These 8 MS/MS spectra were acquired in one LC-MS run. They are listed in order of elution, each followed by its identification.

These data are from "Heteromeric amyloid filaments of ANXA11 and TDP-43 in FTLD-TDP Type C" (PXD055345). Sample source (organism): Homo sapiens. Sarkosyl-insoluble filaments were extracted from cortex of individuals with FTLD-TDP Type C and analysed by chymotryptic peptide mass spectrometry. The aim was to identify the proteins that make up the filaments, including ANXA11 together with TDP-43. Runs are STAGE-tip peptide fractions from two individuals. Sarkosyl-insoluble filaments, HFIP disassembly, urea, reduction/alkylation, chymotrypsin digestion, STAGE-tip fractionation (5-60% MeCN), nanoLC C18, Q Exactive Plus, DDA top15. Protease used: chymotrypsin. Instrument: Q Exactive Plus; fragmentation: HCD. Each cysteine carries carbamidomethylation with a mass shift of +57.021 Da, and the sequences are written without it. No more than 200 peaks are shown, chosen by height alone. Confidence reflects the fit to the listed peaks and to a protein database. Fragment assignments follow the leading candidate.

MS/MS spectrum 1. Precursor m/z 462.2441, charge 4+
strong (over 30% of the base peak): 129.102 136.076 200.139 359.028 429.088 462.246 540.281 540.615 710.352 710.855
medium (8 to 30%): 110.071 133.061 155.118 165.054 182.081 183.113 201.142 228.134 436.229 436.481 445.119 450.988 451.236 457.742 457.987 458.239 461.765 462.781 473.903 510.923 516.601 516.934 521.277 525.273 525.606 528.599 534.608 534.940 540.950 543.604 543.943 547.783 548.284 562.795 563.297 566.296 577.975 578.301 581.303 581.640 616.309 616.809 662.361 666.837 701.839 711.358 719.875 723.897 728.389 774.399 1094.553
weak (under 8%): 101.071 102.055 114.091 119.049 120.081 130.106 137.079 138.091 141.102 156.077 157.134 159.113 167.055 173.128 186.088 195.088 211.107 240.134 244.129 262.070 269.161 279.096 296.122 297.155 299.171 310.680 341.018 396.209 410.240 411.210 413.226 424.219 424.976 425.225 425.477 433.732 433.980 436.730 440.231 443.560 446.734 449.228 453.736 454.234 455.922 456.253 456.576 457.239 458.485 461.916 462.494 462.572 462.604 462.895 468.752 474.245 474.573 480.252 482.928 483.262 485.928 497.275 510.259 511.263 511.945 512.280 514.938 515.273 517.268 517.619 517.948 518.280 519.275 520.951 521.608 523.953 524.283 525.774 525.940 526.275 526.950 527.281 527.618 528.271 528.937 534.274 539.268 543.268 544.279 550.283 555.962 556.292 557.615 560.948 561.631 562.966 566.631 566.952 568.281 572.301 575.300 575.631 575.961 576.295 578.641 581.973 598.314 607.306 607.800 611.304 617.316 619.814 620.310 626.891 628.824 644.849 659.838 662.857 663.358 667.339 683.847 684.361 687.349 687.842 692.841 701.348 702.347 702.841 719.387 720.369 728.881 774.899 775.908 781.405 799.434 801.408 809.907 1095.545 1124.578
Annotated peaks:
182.081,y1 +Y
296.122,y2 +N
424.219,y3 +K
519.275,y8²⁺
1094.553,y9 +G
547.783,y9²⁺
616.309,y10²⁺ +H
411.210,y10³⁺
666.837,y11²⁺ +T
710.352,y12²⁺ +S
473.903,y12³⁺
774.399,y13²⁺ +K
516.601,y13³⁺
540.281,y14³⁺ +A
577.975,y15³⁺ +L
433.732,y15⁴⁺
228.134,b2 +NL
299.171,b3 +A
517.619,b14³⁺
279.096,y2-NH3
446.734,y7-NH3²⁺
539.268,y9-NH3²⁺
607.306,y10-H2O²⁺
607.800,y10-NH3²⁺
701.348,y12-H2O²⁺
701.839,y12-NH3²⁺
801.408,y14-NH3²⁺
211.107,b2-NH3
410.240,b4-NH3
497.275,b5-NH3
598.314,b6-NH3
396.209,b8-H2O²⁺
200.139,a2
457.742,prec-H2O⁴⁺
457.987,prec-NH3⁴⁺
462.246,prec⁴⁺
186.088,GQ internal
195.088,HG internal
244.129,DK internal
436.229,HGQL internal
101.071,imm. Q
110.071,imm. H
136.076,imm. Y
137.079,imm. Y isotope
201.142,a2 isotope
433.980,y15⁴⁺ isotope
458.239,prec-NH3⁴⁺ isotope
458.485,prec-NH3⁴⁺ 2nd isotope
462.494,prec⁴⁺ isotope
516.934,y13³⁺ isotope
517.268,y13³⁺ 2nd isotope
540.615,y14³⁺ isotope
540.950,y14³⁺ 2nd isotope
548.284,y9²⁺ isotope
616.809,y10²⁺ isotope
617.316,y10²⁺ 2nd isotope
667.339,y11²⁺ isotope
710.855,y12²⁺ isotope
711.358,y12²⁺ 2nd isotope
774.899,y13²⁺ isotope
Best candidate: NLAKSTHGQLRTDKNY
Conf.: very strong
Mass error: -1.1 ppm
Order not fixed by the main ion series: Q9-D13

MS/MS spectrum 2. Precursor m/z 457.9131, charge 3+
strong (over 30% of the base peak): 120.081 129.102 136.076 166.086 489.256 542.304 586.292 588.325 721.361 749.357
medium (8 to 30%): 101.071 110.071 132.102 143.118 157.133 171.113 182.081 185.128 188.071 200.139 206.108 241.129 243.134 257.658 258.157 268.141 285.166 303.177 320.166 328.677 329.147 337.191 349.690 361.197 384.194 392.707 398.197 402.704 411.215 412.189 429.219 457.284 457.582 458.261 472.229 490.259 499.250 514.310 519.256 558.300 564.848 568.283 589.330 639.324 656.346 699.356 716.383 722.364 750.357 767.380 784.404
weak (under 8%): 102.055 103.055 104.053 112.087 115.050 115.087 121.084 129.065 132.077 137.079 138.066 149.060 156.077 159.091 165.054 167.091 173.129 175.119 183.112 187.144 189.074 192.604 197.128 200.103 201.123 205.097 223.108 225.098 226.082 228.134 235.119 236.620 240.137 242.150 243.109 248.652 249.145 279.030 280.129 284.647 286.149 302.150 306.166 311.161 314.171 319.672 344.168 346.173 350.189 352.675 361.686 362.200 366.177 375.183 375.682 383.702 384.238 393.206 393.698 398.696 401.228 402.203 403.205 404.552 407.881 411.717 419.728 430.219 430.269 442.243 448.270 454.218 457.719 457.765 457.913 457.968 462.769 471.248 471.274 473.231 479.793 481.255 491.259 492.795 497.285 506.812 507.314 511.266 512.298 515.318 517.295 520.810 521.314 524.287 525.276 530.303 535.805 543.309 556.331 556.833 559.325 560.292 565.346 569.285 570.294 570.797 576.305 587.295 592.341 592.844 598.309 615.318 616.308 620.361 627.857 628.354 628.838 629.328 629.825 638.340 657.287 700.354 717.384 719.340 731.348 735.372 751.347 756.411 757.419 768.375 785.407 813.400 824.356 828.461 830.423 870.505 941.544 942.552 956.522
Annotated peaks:
205.097,y1 +W
361.197,y2 +R
489.256,y3 +Q
588.325,y4 +V
716.383,y5 +Q
830.423,y6 +N
285.166,b2 +QR
429.219,b4 +GS
542.304,b5 +L
656.346,b6 +N
328.677,b6²⁺
784.404,b7 +Q
392.707,b7²⁺
442.243,b8²⁺ +V
344.168,y2-NH3
471.248,y3-H2O
472.229,y3-NH3
236.620,y3-NH3²⁺
699.356,y5-NH3
813.400,y6-NH3
268.141,b2-NH3
412.189,b4-NH3
206.108,b4-H2O²⁺
525.276,b5-NH3
638.340,b6-H2O
639.324,b6-NH3
319.672,b6-H2O²⁺
320.166,b6-NH3²⁺
767.380,b7-NH3
383.702,b7-H2O²⁺
384.194,b7-NH3²⁺
101.071,a1
401.228,a4
514.310,a5
628.354,a6
756.411,a7
457.913,prec³⁺
112.087,imm. R-NH3
159.091,imm. W
362.200,y2 isotope
393.206,b7²⁺ isotope
430.219,b4 isotope
473.231,y3-NH3 isotope
490.259,y3 isotope
491.259,y3 2nd isotope
543.309,b5 isotope
589.330,y4 isotope
700.354,y5-NH3 isotope
717.384,y5 isotope
757.419,a7 isotope
785.407,b7 isotope
Best candidate: QRGSLNQVQRW
Conf.: very strong
Mass error: +0.5 ppm
Order not fixed by the main ion series: Q1-R2, G3-S4

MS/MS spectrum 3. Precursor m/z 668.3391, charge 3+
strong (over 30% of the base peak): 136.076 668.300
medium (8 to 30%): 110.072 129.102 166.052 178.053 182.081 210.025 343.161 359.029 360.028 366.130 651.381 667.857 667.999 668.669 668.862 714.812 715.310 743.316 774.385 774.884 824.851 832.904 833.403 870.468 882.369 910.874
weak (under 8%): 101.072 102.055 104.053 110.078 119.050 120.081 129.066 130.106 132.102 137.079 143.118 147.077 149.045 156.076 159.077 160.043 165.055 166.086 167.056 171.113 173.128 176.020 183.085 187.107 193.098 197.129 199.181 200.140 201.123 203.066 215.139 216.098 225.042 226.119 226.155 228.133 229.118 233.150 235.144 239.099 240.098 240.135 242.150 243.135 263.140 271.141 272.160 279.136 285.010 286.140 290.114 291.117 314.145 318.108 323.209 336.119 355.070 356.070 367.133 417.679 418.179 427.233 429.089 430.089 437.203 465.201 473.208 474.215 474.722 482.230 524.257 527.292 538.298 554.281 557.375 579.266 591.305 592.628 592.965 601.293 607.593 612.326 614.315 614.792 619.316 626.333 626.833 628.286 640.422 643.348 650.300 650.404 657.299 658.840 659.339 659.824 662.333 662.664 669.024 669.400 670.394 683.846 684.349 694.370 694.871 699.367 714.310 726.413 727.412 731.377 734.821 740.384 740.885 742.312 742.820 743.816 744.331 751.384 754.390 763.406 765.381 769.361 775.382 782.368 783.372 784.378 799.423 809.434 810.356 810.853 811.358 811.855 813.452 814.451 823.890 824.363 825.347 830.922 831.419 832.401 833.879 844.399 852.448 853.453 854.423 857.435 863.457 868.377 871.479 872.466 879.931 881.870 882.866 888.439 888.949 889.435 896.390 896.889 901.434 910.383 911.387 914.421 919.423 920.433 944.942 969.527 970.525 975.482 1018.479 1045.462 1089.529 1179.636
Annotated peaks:
182.081,y1 +Y
482.230,y4 +GKD
782.368,y7 +GKD
919.423,y8 +H
1089.529,y10 +AV
694.370,y13²⁺ +AVK
774.385,y14²⁺ +C
830.922,y15²⁺ +I
888.439,y16²⁺ +D
592.628,y16³⁺
228.133,b3 +GGL
343.161,b4 +D
465.201,y4-NH3
765.381,y14-H2O²⁺
879.931,y16-NH3²⁺
200.140,a3
662.333,prec-H2O³⁺
286.140,GLD internal
110.072,imm. H
136.076,imm. Y
137.079,imm. Y isotope
183.085,y1 isotope
592.965,y16³⁺ isotope
662.664,prec-H2O³⁺ isotope
694.871,y13²⁺ isotope
774.884,y14²⁺ isotope
775.382,y14²⁺ 2nd isotope
783.372,y7 isotope
784.378,y7 2nd isotope
831.419,y15²⁺ isotope
920.433,y8 isotope
Best candidate: GGLDICAVKAVHGKDGKDY
Conf.: very strong
Mass error: +0.6 ppm
Order not fixed by the main ion series: G1-L3, A7-K9, A10-V11, G13-D15, G16-D18

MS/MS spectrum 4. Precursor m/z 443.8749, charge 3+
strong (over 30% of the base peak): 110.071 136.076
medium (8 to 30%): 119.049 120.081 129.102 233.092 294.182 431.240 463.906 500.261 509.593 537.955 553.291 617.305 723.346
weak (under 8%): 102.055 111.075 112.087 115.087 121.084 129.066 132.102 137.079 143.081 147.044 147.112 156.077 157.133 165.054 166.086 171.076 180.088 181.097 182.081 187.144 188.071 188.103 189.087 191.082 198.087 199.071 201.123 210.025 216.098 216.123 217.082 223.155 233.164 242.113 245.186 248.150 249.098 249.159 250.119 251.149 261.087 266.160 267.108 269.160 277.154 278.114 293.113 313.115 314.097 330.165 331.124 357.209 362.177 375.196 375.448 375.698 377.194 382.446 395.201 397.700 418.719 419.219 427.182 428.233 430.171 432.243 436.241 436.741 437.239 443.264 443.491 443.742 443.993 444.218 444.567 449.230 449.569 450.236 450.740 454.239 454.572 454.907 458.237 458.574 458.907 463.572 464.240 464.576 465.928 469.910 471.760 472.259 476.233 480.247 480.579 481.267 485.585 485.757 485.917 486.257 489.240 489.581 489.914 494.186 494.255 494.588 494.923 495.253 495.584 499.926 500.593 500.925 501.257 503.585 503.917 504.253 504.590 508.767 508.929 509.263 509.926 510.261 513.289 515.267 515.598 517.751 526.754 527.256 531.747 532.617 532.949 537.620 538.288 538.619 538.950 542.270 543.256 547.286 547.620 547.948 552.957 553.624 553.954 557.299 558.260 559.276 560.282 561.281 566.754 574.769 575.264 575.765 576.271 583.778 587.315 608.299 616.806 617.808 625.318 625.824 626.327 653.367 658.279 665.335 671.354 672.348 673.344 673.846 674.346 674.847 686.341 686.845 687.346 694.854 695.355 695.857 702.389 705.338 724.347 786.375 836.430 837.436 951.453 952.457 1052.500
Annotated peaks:
166.086,y1 +F
294.182,y2 +K
431.240,y3 +H
216.123,y3²⁺
560.282,y4 +E
723.346,y5 +Y
362.177,y5²⁺
836.430,y6 +L
418.719,y6²⁺
951.453,y7 +D
476.233,y7²⁺
1052.500,y8 +T
526.754,y8²⁺
583.778,y9²⁺ +N
278.114,b2 +YN
494.186,b4 +TD
277.154,y2-NH3
542.270,y4-H2O
543.256,y4-NH3
705.338,y5-H2O
517.751,y8-H2O²⁺
574.769,y9-H2O²⁺
575.264,y9-NH3²⁺
261.087,b2-NH3
250.119,a2
188.103,NT-CO internal
189.087,TD-CO internal
198.087,NT-H2O internal
199.071,TD-H2O internal
216.098,NT internal
217.082,TD internal
249.098,EH-H2O internal
266.160,HK internal
267.108,EH internal
293.113,YE internal
313.115,NTD-H2O internal
330.165,TDL internal
331.124,NTD internal
377.194,EHK-H2O internal
395.201,EHK internal
430.171,YEH internal
102.055,imm. E
110.071,imm. H
120.081,imm. F
136.076,imm. Y
111.075,imm. H isotope
121.084,imm. F isotope
137.079,imm. Y isotope
419.219,y6²⁺ isotope
432.243,y3 isotope
527.256,y8²⁺ isotope
561.281,y4 isotope
575.765,y9-NH3²⁺ isotope
576.271,y9-NH3²⁺ 2nd isotope
724.347,y5 isotope
837.436,y6 isotope
952.457,y7 isotope
Best candidate: YNTDLYEHKF
Conf.: very strong
Mass error: -0.6 ppm
Order not fixed by the main ion series: none

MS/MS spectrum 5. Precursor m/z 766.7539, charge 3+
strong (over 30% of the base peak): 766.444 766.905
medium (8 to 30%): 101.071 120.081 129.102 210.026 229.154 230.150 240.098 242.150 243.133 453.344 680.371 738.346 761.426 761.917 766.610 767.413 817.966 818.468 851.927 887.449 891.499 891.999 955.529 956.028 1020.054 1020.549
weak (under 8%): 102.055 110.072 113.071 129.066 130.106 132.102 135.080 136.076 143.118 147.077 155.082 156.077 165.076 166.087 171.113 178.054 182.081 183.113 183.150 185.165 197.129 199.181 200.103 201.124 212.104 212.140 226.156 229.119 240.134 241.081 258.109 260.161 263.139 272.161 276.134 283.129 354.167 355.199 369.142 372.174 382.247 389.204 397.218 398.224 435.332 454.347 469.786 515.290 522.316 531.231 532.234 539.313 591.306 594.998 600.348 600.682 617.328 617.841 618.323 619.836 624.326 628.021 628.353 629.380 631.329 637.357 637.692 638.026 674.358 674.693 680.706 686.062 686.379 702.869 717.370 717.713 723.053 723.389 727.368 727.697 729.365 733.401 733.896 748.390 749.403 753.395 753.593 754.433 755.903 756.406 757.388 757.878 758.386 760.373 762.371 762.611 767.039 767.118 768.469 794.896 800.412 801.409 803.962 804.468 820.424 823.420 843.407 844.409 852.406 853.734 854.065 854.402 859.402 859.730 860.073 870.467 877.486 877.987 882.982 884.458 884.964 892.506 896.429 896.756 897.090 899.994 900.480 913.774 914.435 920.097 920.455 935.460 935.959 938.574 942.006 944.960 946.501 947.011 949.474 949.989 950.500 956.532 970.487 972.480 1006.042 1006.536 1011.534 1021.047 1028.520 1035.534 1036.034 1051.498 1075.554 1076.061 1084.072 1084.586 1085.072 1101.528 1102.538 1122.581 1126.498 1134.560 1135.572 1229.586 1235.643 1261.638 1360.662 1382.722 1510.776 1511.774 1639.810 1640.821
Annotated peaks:
132.102,y1 +L
260.161,y2 +Q
389.204,y3 +E
171.113,b2 +VA
272.161,b3 +T
938.574,b9
469.786,b9²⁺
761.426,b14²⁺
817.966,b15²⁺ +I
891.499,b16²⁺ +F
955.529,b17²⁺ +Q
1020.054,b18²⁺ +E
1084.072,b19²⁺ +Q
242.150,y2-H2O
243.133,y2-NH3
372.174,y3-NH3
382.247,b4-H2O
882.982,b16-NH3²⁺
1011.534,b18-NH3²⁺
143.118,a2
355.199,KPE internal
101.071,imm. Q
102.055,imm. E
120.081,imm. F
818.468,b15²⁺ isotope
891.999,b16²⁺ isotope
892.506,b16²⁺ 2nd isotope
956.028,b17²⁺ isotope
956.532,b17²⁺ 2nd isotope
1020.549,b18²⁺ isotope
1021.047,b18²⁺ 2nd isotope
Best candidate: VATKPEKLAPSRQDIFQEQL
Conf.: very strong
Mass error: +0.8 ppm
Order not fixed by the main ion series: V1-A2, K4-A9, P10-D14

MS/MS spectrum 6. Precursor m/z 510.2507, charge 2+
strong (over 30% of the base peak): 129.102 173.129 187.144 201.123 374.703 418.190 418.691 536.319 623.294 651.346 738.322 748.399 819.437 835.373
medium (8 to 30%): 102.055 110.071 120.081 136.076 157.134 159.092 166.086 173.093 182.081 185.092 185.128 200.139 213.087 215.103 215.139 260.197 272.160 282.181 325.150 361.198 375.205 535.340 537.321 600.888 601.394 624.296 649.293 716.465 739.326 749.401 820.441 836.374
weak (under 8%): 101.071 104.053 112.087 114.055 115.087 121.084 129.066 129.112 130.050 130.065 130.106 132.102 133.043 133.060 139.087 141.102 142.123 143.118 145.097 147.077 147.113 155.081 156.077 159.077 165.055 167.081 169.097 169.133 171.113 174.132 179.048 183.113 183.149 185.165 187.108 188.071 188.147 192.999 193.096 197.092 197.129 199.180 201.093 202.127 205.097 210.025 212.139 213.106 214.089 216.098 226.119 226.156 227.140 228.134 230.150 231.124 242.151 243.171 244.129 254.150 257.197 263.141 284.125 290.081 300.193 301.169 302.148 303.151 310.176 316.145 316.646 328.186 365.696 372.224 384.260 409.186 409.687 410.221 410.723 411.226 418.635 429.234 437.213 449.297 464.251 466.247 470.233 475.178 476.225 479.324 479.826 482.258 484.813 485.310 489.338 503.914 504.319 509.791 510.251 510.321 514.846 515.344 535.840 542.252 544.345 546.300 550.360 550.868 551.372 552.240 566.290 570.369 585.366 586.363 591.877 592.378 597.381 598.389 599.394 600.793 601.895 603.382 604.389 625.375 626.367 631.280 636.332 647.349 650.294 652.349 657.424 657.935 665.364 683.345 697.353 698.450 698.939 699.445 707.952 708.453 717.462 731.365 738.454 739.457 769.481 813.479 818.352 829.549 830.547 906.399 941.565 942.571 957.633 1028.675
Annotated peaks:
205.097,y1 +W
361.198,y2 +R
476.225,y3 +D
623.294,y4 +F
738.322,y5 +D
835.373,y6 +P
418.190,y6²⁺
185.128,b2 +LA
282.181,b3 +P
818.352,y6-NH3
409.186,y6-H2O²⁺
157.134,a2
510.251,prec²⁺
284.125,APD internal
475.178,PDFD internal
631.280,PDFDR internal
112.087,imm. R-NH3
120.081,imm. F
129.112,imm. R
159.092,imm. W
121.084,imm. F isotope
409.687,y6-H2O²⁺ isotope
418.691,y6²⁺ isotope
624.296,y4 isotope
739.326,y5 isotope
836.374,y6 isotope
Best candidate: LAPDFDRW
Conf.: very strong
Mass error: -0.4 ppm
Order not fixed by the main ion series: L1-A2

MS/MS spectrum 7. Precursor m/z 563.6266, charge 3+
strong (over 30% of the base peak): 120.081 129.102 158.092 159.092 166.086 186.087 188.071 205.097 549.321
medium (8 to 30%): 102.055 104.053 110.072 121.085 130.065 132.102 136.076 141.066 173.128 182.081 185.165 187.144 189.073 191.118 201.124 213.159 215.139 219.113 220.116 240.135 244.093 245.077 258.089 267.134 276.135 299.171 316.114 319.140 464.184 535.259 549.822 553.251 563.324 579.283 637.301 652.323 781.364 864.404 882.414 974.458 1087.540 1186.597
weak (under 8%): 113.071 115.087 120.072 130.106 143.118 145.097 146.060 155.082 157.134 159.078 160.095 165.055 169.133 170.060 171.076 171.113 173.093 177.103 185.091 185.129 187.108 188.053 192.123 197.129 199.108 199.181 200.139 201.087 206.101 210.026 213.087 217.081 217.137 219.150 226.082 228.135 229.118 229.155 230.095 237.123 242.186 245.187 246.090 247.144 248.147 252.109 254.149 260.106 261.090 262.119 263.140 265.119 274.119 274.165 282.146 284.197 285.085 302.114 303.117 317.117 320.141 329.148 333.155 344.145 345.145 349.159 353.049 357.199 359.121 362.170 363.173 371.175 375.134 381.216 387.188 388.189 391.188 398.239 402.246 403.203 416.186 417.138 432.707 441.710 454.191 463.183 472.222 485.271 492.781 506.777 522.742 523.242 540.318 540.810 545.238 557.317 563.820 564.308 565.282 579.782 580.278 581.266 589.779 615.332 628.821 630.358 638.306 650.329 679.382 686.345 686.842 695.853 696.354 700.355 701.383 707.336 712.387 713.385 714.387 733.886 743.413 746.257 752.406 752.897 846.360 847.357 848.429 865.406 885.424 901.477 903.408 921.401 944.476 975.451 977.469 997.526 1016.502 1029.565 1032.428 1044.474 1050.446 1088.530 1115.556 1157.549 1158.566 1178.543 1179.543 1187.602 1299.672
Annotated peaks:
205.097,y1 +W
276.135,y2 +A
921.401,y7
1050.446,y8 +E
1178.543,y9 +K
589.779,y9²⁺
695.853,y11²⁺ +VI
186.087,b2 +NA
299.171,b3 +I
398.239,b4 +V
903.408,y7-H2O
1032.428,y8-H2O
581.266,y9-NH3²⁺
686.842,y11-H2O²⁺
282.146,b3-NH3
381.216,b4-NH3
733.886,b13-H2O²⁺
158.092,a2
102.055,imm. E
159.092,imm. W
160.095,imm. W isotope
206.101,y1 isotope
696.354,y11²⁺ isotope
1179.543,y9 isotope
Best candidate: NAIVIKETKDWDAW
Conf.: very strong
Mass error: +0.6 ppm
Order not fixed by the main ion series: N1-A2, T8-D12

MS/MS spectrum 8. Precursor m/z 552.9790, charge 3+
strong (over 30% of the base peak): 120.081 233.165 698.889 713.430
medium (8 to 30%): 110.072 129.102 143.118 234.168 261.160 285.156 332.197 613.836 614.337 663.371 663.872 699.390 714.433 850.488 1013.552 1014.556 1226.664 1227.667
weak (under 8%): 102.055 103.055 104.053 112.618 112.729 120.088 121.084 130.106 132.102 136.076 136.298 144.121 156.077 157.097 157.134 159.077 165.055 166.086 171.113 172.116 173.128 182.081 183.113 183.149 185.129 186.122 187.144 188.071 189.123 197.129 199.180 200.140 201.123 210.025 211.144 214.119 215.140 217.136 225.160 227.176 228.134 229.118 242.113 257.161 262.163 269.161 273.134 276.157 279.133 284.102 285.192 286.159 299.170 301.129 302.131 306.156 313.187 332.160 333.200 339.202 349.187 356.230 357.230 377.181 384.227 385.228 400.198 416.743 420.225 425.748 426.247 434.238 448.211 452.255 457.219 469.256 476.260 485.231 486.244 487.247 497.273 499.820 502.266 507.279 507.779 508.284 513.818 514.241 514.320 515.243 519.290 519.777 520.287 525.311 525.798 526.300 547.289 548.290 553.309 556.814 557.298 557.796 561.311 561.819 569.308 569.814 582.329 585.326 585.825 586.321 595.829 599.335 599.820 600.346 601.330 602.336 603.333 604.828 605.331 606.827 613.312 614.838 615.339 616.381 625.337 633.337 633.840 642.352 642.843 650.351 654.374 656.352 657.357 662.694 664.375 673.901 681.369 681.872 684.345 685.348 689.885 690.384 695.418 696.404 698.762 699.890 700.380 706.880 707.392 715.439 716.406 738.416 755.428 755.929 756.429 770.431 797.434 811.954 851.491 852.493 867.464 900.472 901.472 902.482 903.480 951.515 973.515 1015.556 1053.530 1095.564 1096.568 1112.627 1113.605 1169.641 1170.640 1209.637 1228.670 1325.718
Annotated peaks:
132.102,y1 +L
189.123,y2 +G
276.157,y3 +S
616.381,y6 +RIA
713.430,y7 +P
850.488,y8 +H
425.748,y8²⁺
1013.552,y9 +Y
507.279,y9²⁺
1112.627,y10 +V
556.814,y10²⁺
1169.641,y11 +G
585.326,y11²⁺
1226.664,y12 +G
613.836,y12²⁺
663.371,y13²⁺ +V
698.889,y14²⁺ +A
755.428,y15²⁺ +L
261.160,b2 +FL
332.197,b3 +A
599.335,b11²⁺
171.113,y2-H2O
695.418,y7-H2O
696.404,y7-NH3
416.743,y8-H2O²⁺
1209.637,y12-NH3
604.828,y12-H2O²⁺
689.885,y14-H2O²⁺
233.165,a2
129.102,VG-CO internal
157.097,VG internal
157.134,LA-CO internal
159.077,AS internal
185.129,LA internal
214.119,VGG internal
228.134,AVG internal
273.134,YH-CO internal
285.156,AVGG internal
301.129,YH internal
313.187,VGGV internal
377.181,GGVY internal
400.198,VYH internal
457.219,GVYH internal
525.311,PRIAS internal
110.072,imm. H
120.081,imm. F
136.076,imm. Y
121.084,imm. F isotope
130.106,VG-CO internal isotope
172.116,y2-H2O isotope
234.168,a2 isotope
262.163,b2 isotope
286.159,AVGG internal isotope
302.131,YH internal isotope
333.200,b3 isotope
426.247,y8²⁺ isotope
507.779,y9²⁺ isotope
508.284,y9²⁺ 2nd isotope
585.825,y11²⁺ isotope
605.331,y12-H2O²⁺ isotope
614.337,y12²⁺ isotope
614.838,y12²⁺ 2nd isotope
615.339,y12²⁺ 3rd isotope
663.872,y13²⁺ isotope
664.375,y13²⁺ 2nd isotope
690.384,y14-H2O²⁺ isotope
699.390,y14²⁺ isotope
699.890,y14²⁺ 2nd isotope
714.433,y7 isotope
715.439,y7 2nd isotope
755.929,y15²⁺ isotope
756.429,y15²⁺ 2nd isotope
851.491,y8 isotope
852.493,y8 2nd isotope
1014.556,y9 isotope
1015.556,y9 2nd isotope
1170.640,y11 isotope
1227.667,y12 isotope
1228.670,y12 2nd isotope
Best candidate: FLAVGGVYHPRIASGL
Conf.: very strong
Mass error: +0.2 ppm
Order not fixed by the main ion series: I12-A13